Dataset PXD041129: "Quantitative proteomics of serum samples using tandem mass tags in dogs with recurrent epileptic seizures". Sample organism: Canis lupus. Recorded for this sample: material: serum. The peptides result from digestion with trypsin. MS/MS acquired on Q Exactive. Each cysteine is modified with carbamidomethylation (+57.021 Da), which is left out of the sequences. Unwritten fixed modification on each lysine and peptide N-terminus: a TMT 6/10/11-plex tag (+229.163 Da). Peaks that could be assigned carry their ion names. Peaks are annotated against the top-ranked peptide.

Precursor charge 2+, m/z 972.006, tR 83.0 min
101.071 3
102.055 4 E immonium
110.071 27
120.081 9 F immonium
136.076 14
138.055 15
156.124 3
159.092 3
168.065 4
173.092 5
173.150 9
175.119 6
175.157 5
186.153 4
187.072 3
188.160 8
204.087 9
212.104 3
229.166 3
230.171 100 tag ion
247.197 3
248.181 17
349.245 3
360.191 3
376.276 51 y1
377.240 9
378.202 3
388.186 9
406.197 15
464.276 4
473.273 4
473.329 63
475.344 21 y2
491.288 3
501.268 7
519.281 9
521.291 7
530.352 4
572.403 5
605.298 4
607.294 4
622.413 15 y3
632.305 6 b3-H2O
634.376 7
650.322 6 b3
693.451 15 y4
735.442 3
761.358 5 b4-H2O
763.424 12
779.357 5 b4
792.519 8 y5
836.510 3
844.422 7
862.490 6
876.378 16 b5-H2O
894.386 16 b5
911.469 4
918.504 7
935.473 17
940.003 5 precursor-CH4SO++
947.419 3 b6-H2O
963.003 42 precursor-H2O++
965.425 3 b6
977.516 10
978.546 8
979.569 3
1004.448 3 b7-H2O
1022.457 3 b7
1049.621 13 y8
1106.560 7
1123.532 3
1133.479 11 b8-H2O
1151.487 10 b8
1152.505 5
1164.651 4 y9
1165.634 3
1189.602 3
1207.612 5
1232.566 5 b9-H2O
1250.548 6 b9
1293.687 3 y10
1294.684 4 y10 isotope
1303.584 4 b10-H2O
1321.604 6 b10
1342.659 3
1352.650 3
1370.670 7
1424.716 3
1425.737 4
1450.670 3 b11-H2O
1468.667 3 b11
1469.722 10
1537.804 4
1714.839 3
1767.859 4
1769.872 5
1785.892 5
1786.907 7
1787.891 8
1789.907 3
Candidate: CLM(+15.99)EDAGEVAFVK
Confidence: 0.99
Other candidates: none
PTMs: oxidation on M3; Elemental formula: C79[13C]8H141N17[15N]2O26S2; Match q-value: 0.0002; Precursor neutral mass: 1941.997 Da; Residues whose order the peaks leave open: C1-M3